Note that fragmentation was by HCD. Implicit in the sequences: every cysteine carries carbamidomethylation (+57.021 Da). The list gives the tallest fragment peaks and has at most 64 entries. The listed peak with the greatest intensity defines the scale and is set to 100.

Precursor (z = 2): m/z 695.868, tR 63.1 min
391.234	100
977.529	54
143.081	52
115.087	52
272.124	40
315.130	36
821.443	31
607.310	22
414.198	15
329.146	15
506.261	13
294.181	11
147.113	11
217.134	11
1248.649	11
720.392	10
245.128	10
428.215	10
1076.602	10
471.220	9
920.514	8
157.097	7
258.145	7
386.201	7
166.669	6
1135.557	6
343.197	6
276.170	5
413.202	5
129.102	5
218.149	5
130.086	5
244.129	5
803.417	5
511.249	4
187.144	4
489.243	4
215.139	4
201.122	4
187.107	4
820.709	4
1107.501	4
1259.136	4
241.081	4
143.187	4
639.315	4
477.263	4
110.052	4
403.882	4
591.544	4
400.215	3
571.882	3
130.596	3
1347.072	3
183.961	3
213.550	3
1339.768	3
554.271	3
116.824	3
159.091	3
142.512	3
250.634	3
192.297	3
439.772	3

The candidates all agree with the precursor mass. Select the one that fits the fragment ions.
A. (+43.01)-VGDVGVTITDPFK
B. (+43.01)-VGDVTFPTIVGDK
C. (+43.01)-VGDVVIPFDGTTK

Final answer: A, (+43.01)-VGDVGVTITDPFK.

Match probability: 99%
Marked peaks:
147.113  y1
294.181  y2
391.234  y3
506.261  y4
607.310  y5
720.392  y6
821.443  y7
920.514  y8
977.529  y9
1076.602  y10
1248.649  y12
143.081  b1
315.130  b3
414.198  b4
471.220  b5
129.102  y1-H2O
130.086  y1-NH3
276.170  y2-H2O
115.087  a1
386.201  a4
157.097  VG internal
187.144  TI-CO internal
201.122  VT internal
215.139  TI internal
217.134  PF-CO internal
245.128  PF internal
258.145  GVT internal
272.124  GDV internal
329.146  GDVG internal